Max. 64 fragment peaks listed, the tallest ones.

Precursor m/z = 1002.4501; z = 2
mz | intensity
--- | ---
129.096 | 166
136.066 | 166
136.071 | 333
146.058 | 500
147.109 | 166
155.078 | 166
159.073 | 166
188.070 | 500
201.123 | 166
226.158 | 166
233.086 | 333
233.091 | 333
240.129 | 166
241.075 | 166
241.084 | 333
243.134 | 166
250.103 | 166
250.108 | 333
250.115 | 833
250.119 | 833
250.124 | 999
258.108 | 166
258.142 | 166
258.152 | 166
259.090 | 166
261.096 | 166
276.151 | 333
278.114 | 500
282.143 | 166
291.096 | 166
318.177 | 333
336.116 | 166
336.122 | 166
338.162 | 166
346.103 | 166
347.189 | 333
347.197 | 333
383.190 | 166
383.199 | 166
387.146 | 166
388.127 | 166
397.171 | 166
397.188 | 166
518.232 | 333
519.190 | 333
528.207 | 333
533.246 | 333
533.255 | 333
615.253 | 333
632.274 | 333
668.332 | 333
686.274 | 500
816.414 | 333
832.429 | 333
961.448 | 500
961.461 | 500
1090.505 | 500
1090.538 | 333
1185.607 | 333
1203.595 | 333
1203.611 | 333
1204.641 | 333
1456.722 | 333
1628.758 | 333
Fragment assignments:
- y2 +EK, 276.151
- y3 +A, 347.189
- y5 +DA, 533.255
- y9, 961.448
- y10 +E, 1090.505
- y11 +L, 1203.595
- b2 +NY, 278.114
- y2-18, 258.142
- y14-98, 1456.722
- y16-98, 1628.758
- b6-98, 632.274
- a2, 250.119
- int DAA, 258.108
- int YGD, 336.122
Suggested sequence: NYGDLS(ph)ALEEEGLDAAEK 99%
Modifications: phosphorylation on S6; Elemental formula: C81H127N20O37P; Error: +22.3 ppm; Intensity explained: 26%; Cleavages seen: 7 of 17; Source protein: PDZ domain-containing protein (CHLRE_01g031100v5, A0A2K3E6S5); Position in protein: 153-170; Precursor neutral mass: 2002.886 Da

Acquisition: Species: Chlamydomonas reinhardtii. Enzyme: trypsin. What were the spectra measured on? TripleTOF 5600.